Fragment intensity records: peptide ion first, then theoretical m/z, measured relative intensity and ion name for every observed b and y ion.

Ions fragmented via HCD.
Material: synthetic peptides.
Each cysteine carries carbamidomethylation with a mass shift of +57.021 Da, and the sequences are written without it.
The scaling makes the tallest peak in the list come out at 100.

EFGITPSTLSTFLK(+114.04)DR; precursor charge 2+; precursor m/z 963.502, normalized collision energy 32
175.1190 5 y1
277.1183 4 b2
290.1459 3 y2
334.1397 18 b3
447.2238 3 b4
532.2838 4 y3
548.2715 6 b5
645.3679 5 y4
689.8699 10 y11^2+
740.3937 9 y12^2+
792.4363 5 y5
876.4462 1 b15^2+
893.4839 8 y6
980.5160 24 y7
1093.6000 11 y8
1194.6477 10 y9
1281.6797 9 y10
1378.7325 100 y11
1479.7802 28 y12
1649.8857 2 y14

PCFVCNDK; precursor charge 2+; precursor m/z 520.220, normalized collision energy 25
147.1128 11 y1
258.0907 56 b2
405.1591 17 b3
471.6940 11 y7^2+
504.2275 11 b4
536.2133 22 y4
635.2817 22 y5
782.3502 100 y6
893.3281 11 b7
942.3808 67 y7

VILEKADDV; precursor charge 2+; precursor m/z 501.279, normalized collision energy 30
118.0863 8 y1
213.1598 37 b2
233.1132 2 y2
395.2031 5 y7^2+
451.7451 5 y8^2+
455.2864 2 b4
547.2722 19 y5
654.4185 2 b6
676.3148 22 y6
789.3989 100 y7
884.4724 7 b8
902.4829 10 y8

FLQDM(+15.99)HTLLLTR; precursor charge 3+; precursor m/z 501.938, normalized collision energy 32
175.1190 33 y1
261.1598 48 b2
276.1666 33 y2
389.2507 64 y3
394.6734 2 b6^2+
427.2664 38 y7^2+
445.1973 2 b7^2+
500.7841 45 y8^2+
502.3347 100 y4
558.2975 50 y9^2+
614.8234 17 b10^2+
615.4188 81 y5
622.3268 52 y10^2+
678.8688 57 y11^2+
716.4665 93 y6
853.5254 38 y7
1000.5608 5 y8
1115.5878 7 y9

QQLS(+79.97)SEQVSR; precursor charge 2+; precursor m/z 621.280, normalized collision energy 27
175.1190 28 y1
257.1244 54 b2
262.1510 100 y2
353.1799 26 y6^2+
361.2194 55 y3
370.2085 12 b3
489.2780 64 y4
493.2212 19 y8^2+
557.2504 9 y9^2+
618.3206 45 y5
705.3526 51 y6
872.3510 74 y7
985.4350 35 y8

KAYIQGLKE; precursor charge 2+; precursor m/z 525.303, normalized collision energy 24
148.0604 40 y1
200.1394 20 b2
276.1554 58 y2
363.2027 11 b3
389.2395 4 y3
425.7371 2 y7^2+
446.2609 27 y4
451.7766 16 b8^2+
476.2867 22 b4
574.3195 22 y5
604.3453 13 b5
661.3668 11 b6
687.4036 18 y6
774.4509 100 b7
850.4669 49 y7
902.5458 16 b8
921.5040 62 y8

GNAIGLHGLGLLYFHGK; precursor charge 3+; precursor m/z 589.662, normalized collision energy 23
172.0717 21 b2
204.1343 3 y2
243.1088 26 b3
326.1661 3 y5^2+
341.1932 2 y3
356.1928 6 b4
382.7081 8 y6^2+
439.2502 2 y7^2+
445.7458 2 b10^2+
467.7609 5 y8^2+
488.2616 6 y4
502.2878 4 b11^2+
552.8137 3 y10^2+
558.8298 5 b12^2+
621.3431 10 y11^2+
651.3250 22 y5
677.8851 8 y12^2+
706.3959 100 y13^2+
762.9379 67 y14^2+
764.4090 13 y6
782.4252 1 b15^2+
798.4565 66 y15^2+
890.4843 4 b10
934.5145 5 y8
1003.5684 8 b11
1116.6523 2 b12

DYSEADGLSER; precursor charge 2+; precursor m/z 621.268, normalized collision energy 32
175.1190 14 y1
279.0975 36 b2
304.1616 4 y2
366.1296 11 b3
391.1936 22 y3
495.1722 2 b4
504.2776 6 y4
561.2991 70 y5
566.2093 1 b5
676.3260 51 y6
747.3632 84 y7
876.4058 37 y8
963.4378 100 y9

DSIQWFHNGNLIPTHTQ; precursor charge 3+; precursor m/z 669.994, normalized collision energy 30
203.0663 7 b2
248.1241 4 y2
292.1454 10 y5^2+
316.1503 6 b3
385.1830 13 y3
444.2089 5 b4
486.2307 5 y4
583.2834 100 y5
600.2651 7 b10^2+
616.3126 6 y11^2+
630.2882 2 b5
656.8071 10 b11^2+
689.8467 5 y12^2+
696.3675 17 y6
782.8864 7 y13^2+
846.9157 6 y14^2+
1085.4799 4 b9
1094.5588 5 y10
1199.5228 13 b10
1312.6069 11 b11
1425.6909 3 b12

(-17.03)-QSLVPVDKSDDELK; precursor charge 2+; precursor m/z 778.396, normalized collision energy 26
147.1128 6 y1
260.1969 10 y2
312.1554 17 b3
389.2395 3 y3
411.2238 12 b4
504.2664 6 y4
573.2878 100 y10^2+
619.2933 3 y5
622.8221 5 y11^2+
706.3254 7 y6
834.4203 7 y7
949.4473 11 y8
1048.5157 3 y9
1052.5259 2 b10
1145.5685 87 y10
1296.5955 3 b12

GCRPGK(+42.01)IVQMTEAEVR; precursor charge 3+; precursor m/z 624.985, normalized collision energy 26
175.1190 4 y1
274.1874 10 y2
349.6738 29 b6^2+
374.1605 10 b3
403.2299 5 y3
406.2158 56 b7^2+
455.7500 68 b8^2+
474.2671 24 y4
482.2318 4 y8^2+
519.7793 48 b9^2+
585.2996 30 b10^2+
603.3097 39 y5
635.8234 11 b11^2+
698.3403 35 b6
700.3447 4 b12^2+
704.3574 85 y6
735.8632 3 b13^2+
750.3979 18 y13^2+
800.3845 9 b14^2+
811.4243 61 b7
828.4485 4 y14^2+
835.3978 94 y7
910.4927 37 b8
963.4564 100 y8
1038.5513 19 b9
1062.5248 22 y9
1169.5918 5 b10